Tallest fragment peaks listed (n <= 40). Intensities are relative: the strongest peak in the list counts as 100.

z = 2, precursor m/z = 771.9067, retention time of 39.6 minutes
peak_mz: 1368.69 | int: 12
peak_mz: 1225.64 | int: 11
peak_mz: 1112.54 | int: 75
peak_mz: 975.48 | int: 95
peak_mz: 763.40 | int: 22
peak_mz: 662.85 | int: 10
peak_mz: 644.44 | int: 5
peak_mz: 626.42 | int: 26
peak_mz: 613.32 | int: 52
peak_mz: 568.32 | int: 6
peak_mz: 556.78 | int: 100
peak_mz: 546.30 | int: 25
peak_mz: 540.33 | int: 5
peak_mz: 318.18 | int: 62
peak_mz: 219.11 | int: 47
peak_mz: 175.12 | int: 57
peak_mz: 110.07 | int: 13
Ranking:
1. AFVLHGEKDQKDR [almost certain]
Share of listed intensity explained: 91% | Bond coverage: 6 of 12 | From protein: ATP-dependent DEAD-box RNA helicase require for 50S ribosomal subunit biogenesis (srmB, Q88ED3) | Residues: 270-282 | Protein's organism: Pseudomonas putida | Order taken from the database: A1-F2, G6-D9, Q10-D12
Annotated peaks:
- 110.07: imm H
- 175.12: y_1
- 219.11: b_2
- 318.18: b_3
- 540.33: a_5
- 546.30: y_4
- 556.78: y_9++
- 568.32: b_5
- 613.32: y_10++
- 662.85: y_11++
- 975.48: y_8
- 1112.54: y_9
- 1225.64: y_10
- 1368.69: b_12

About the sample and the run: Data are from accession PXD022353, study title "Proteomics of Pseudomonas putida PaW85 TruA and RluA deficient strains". This one is from Pseudomonas putida KT2440. For digestion, trypsin was used. Note that the instrument was LTQ Orbitrap XL.